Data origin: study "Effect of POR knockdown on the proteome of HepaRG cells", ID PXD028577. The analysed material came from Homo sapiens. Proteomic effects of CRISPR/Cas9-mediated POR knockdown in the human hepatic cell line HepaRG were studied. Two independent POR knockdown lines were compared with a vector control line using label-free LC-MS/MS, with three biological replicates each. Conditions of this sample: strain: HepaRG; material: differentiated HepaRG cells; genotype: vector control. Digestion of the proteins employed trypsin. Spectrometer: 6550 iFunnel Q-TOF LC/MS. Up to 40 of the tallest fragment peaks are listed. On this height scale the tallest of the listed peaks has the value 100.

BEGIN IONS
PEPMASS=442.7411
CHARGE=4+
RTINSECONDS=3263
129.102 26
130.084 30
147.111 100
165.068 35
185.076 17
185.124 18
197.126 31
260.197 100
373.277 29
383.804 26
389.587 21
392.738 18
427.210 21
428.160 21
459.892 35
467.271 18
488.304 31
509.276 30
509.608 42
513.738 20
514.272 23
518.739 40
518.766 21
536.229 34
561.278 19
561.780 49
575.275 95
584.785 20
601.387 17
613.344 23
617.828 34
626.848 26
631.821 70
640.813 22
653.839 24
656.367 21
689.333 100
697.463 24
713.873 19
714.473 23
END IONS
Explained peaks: y1-H2O at 129.102 | y1-NH3 at 130.084 | y1 at 147.111 | y2 at 260.197 | y3 at 373.277 | y4 at 488.304 | y5 at 601.387 | y12++ at 713.873 | y6 at 714.473
Best match: EIVDSYLPVILDIIK with a calcium ion in place of two protons (+37.947 Da) (unlocalised)
Certainty: highly likely
Precursor neutral mass: 1766.935 Da